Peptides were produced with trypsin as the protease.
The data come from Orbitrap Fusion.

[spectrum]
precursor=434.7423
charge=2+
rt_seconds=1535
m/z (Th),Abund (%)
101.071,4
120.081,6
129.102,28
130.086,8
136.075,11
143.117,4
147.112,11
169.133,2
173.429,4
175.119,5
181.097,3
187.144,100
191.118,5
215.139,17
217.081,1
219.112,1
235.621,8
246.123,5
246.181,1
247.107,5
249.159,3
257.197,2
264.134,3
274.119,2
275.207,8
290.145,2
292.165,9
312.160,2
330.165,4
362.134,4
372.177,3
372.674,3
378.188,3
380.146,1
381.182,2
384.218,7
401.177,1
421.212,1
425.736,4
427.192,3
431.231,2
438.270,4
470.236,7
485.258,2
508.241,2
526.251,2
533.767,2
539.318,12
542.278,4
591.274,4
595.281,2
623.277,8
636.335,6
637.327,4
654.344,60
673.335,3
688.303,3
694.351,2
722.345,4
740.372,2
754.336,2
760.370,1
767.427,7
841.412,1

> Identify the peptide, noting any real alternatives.
TLDTYKK
Posterior probability: 99%

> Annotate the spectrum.
129.10 -> y1-H2O | 130.09 -> y1-NH3 | 136.08 -> immonium Y | 147.11 -> y1 | 187.14 -> a2 | 215.14 -> b2 | 217.08 -> internal DT | 257.20 -> y2-H2O | 275.21 -> y2 | 292.17 -> internal YK | 330.17 -> b3 | 362.13 -> internal DTY-H2O | 380.15 -> internal DTY | 384.22 -> y6²⁺ | 425.74 -> precursor-H2O²⁺ | 438.27 -> y3 | 508.24 -> internal DTYK | 539.32 -> y4 | 636.34 -> y5-H2O | 654.34 -> y5 | 767.43 -> y6

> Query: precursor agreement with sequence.
m/z (calc) = 434.7424; error = -0.2 ppm.

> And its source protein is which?
BMP family ABC transporter substrate-binding protein (ABID13_003432, A0AA41FG62, Enterocloster citroniae), residues 384 to 390 (shared; other genes: 1).

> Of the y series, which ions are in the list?
y1, y2, y3, y4, y5 and y6.